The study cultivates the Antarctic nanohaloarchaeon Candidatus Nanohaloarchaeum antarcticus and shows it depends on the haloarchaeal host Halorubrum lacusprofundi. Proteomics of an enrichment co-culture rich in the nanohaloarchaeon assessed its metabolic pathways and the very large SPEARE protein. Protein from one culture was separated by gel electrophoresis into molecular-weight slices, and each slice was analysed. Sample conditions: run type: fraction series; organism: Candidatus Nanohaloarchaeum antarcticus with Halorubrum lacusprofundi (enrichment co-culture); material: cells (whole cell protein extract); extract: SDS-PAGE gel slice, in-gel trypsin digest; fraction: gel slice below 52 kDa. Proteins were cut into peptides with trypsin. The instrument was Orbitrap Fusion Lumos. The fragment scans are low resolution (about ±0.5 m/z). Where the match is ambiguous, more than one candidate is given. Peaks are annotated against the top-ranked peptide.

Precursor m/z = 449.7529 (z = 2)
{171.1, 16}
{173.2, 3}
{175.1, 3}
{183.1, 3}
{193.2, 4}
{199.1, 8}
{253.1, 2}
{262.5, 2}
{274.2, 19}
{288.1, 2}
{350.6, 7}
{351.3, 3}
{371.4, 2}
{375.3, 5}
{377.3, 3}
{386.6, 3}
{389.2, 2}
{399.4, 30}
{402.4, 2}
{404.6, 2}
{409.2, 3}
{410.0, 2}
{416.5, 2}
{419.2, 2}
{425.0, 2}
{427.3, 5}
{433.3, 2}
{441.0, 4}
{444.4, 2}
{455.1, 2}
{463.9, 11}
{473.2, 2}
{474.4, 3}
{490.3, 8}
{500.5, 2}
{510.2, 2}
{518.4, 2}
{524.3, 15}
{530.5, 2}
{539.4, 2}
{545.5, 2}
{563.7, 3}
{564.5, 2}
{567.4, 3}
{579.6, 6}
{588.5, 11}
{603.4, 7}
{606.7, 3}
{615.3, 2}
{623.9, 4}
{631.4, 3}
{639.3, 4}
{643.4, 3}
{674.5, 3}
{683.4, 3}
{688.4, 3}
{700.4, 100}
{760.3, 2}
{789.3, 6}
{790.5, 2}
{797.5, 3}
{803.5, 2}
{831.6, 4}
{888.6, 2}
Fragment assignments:
a2 171.1
y1 175.1
b2 199.1
y2 274.2
y3 389.2
y7++ 399.4
b4 409.2
y4 490.3
y5 603.4
y6-NH3 683.4
y6 700.4
y7 797.5
Peptide candidates: {"TPPITDVR": "99%"}
Modifications: none | Molecular formula: C39H67N11O13 | Mass error: -0.8 ppm | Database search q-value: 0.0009 | Neutral mass: 897.491 Da